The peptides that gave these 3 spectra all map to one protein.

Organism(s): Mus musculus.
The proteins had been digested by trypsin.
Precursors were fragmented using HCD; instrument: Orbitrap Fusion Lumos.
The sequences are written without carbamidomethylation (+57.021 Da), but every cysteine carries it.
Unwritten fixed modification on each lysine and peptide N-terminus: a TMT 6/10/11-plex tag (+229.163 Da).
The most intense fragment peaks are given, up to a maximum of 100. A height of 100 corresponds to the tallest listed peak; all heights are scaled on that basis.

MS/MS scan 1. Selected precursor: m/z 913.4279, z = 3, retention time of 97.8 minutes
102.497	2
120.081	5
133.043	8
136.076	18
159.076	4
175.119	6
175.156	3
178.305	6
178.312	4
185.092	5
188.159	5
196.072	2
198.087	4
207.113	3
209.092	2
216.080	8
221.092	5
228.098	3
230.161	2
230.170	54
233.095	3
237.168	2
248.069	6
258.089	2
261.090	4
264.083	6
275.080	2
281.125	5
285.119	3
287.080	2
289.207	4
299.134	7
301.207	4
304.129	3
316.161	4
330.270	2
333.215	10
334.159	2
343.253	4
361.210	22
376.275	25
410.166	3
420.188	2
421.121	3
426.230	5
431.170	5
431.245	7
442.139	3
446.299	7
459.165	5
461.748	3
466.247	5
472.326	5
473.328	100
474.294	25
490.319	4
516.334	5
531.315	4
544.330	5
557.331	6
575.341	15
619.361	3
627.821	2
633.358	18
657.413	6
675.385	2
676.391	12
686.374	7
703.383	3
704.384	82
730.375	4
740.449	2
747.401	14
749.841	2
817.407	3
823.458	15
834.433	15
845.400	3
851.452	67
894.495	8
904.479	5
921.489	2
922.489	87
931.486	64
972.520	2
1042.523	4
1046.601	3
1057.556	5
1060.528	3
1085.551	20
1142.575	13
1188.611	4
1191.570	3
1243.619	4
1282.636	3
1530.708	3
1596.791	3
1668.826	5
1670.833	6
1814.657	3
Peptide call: MITEFAYGTGSCMEPSNCPK (almost certain)
Identified fragments: y1+ = 376.28, y2+ = 473.33, y2++ = 237.17, y3+ = 633.36, y4+ = 747.40, y5+ = 834.43, y6+ = 931.49, y6++ = 466.25, y7+ = 1060.53, y8+ = 1191.57, b1+ = 361.21, b2+ = 474.29, b3+ = 575.34, b4+ = 704.38, b5+ = 851.45, b6+ = 922.49, b7+ = 1085.55, b8+ = 1142.58, b9+ = 1243.62, y4-NH3+ = 730.38, y5-NH3+ = 817.41, y7-H2O+ = 1042.52, b3-H2O+ = 557.33, b4-H2O+ = 686.37, b6-H2O+ = 904.48, b10-H2O+ = 1282.64, a1+ = 333.22, a2+ = 446.30, a4+ = 676.39, a5+ = 823.46, a6+ = 894.50, a7+ = 1057.56, GT internal = 159.08, PS internal = 185.09, YG internal = 221.09, ME-CO internal = 233.10, SC internal = 248.07, CP internal = 258.09, ME internal = 261.09, NC internal = 275.08, PSN-H2O internal = 281.13, PSN internal = 299.13, CME internal = 421.12, PSNC internal = 459.17, imm F = 120.08, imm C(cam) = 133.04, imm Y = 136.08, intact tag = 230.17

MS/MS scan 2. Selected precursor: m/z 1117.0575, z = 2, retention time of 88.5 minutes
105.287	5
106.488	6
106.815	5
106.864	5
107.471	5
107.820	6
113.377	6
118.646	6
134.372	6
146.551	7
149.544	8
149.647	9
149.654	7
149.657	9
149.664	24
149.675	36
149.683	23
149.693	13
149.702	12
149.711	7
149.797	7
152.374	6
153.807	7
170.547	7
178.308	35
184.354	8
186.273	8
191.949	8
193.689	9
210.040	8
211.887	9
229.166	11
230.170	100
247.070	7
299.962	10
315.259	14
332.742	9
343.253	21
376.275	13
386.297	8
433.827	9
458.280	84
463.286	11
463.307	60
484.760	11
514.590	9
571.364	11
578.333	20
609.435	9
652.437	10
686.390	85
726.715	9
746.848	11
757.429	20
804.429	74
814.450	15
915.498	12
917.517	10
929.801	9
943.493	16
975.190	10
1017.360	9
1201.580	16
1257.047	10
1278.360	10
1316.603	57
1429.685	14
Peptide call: IDLDAGEEEDIPEDSK (almost certain)
Identified fragments: y1+ = 376.28, y2+ = 463.31, y3+ = 578.33, y5+ = 804.43, y6+ = 917.52, b1+ = 343.25, b2+ = 458.28, b3+ = 571.36, b4+ = 686.39, b5+ = 757.43, b6+ = 814.45, b7+ = 943.49, b9+ = 1201.58, b10+ = 1316.60, b11+ = 1429.69, a1+ = 315.26, a7+ = 915.50, intact tag = 230.17

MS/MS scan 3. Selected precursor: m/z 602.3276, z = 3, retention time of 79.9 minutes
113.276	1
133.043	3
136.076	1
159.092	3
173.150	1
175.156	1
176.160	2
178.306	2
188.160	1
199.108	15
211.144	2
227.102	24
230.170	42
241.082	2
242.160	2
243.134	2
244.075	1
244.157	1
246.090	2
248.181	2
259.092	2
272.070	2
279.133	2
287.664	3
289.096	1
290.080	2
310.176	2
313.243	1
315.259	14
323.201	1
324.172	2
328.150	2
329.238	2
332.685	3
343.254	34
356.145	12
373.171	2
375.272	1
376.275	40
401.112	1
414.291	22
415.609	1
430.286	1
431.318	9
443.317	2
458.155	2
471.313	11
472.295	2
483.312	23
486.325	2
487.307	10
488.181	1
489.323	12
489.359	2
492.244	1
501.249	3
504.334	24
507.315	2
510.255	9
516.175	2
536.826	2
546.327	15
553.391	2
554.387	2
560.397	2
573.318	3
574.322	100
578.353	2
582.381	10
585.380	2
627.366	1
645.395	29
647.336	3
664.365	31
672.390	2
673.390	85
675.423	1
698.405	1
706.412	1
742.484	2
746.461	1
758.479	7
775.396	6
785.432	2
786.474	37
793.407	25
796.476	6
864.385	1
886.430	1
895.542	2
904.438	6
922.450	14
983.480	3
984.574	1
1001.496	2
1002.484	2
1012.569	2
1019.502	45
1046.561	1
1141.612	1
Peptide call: IACVLPEECQK (almost certain)
Identified fragments: y1+ = 376.28, y2+ = 504.33, y3+ = 664.37, y3++ = 332.69, y4+ = 793.41, y5+ = 922.45, y6+ = 1019.50, y6++ = 510.26, b1+ = 343.25, b2+ = 414.29, b3+ = 574.32, b4+ = 673.39, b5+ = 786.47, b7+ = 1012.57, b8+ = 1141.61, y2-H2O+ = 486.33, y2-NH3+ = 487.31, y2-NH3++ = 244.16, y3-NH3+ = 647.34, y3-NH3++ = 324.17, y4-H2O+ = 775.40, y5-H2O+ = 904.44, y6-H2O+ = 1001.50, y6-NH3+ = 1002.48, y6-H2O++ = 501.25, a1+ = 315.26, a3+ = 546.33, a4+ = 645.40, a5+ = 758.48, a7+ = 984.57, PE-CO internal = 199.11, LP internal = 211.14, PE internal = 227.10, EE-H2O internal = 241.08, EE internal = 259.09, EC-H2O internal = 272.07, CQ internal = 289.10, EC internal = 290.08, PEE internal = 356.15, PEEC internal = 516.18, imm C(cam) = 133.04, intact tag = 230.17

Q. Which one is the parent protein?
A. Sodium/glucose cotransporter 1 (Slc5a1, Q8C3K6).

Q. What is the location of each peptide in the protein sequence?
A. IACVLPEECQK (343-353), MITEFAYGTGSCMEPSNCPK (500-519), IDLDAGEEEDIPEDSK (571-586).

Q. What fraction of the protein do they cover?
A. They account for 47 of the protein's 665 residues (7%).